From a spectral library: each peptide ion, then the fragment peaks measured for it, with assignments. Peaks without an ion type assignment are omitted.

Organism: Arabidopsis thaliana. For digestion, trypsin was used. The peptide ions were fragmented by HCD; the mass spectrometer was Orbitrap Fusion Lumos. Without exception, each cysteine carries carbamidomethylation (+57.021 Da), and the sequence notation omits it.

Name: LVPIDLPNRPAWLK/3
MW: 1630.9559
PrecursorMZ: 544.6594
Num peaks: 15
147.113 249 y1
159.092 143 W immonium
185.165 582 a2
213.160 231 b2
260.198 95 y2
326.173 287 internal PID
439.258 104 internal PIDL
473.946 999 y12+++
491.290 188 y8++
547.833 266 y9++
605.348 747 y10++
661.891 346 y11++
710.418 862 y12++
981.577 326 y8
1209.694 126 y10
Chance of being right: 99%

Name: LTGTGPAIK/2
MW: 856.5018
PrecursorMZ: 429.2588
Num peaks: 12
129.102 578 y1-H2O
130.086 112 y1-NH3
147.112 223 y1
187.144 219 a2
215.138 218 b2
226.118 297 internal GPA
244.165 251 a3
260.196 204 y2
272.162 107 b3
339.202 156 internal GPAI
485.308 999 y5
586.356 395 y6
Chance of being right: 99%

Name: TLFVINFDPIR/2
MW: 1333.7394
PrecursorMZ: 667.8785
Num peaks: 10
120.081 498 F immonium
175.120 665 y1
187.145 989 a2
215.140 805 b2
362.209 512 b3
385.258 699 y3
761.399 682 y6
874.482 999 y7
973.549 585 y8
1120.617 615 y9
Chance of being right: 99%

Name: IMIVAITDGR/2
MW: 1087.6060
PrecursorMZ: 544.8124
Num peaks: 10
217.137 810 a2
232.140 262 y2
245.132 999 b2
358.216 244 b3
448.216 170 y4
561.300 238 y5
632.338 881 y6
731.404 864 y7
844.488 767 y8
975.525 213 y9
Chance of being right: 99%

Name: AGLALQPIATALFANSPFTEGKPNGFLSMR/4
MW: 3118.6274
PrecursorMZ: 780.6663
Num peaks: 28
175.118 125 y1
183.149 195 internal PI-CO
185.128 122 internal LA
201.123 145 internal LS
211.144 128 internal PI
242.149 382 b3
313.187 326 b4
398.276 130 a5
426.270 200 b5
554.328 247 b6
660.335 129 internal PFTEGK
668.837 178 y12++
742.371 116 y13++
790.899 718 y14++
834.415 227 y15++
882.931 118 y16-NH3++
891.436 343 y16++
921.462 999 y8
926.955 318 y17++
991.977 126 y18-NH3++
1000.490 328 y18++
1007.580 199 b11
1049.548 110 y9
1106.575 295 y10
1120.662 121 b12
1235.622 148 y11
1336.667 133 y12
1580.778 116 y14
Chance of being right: 99%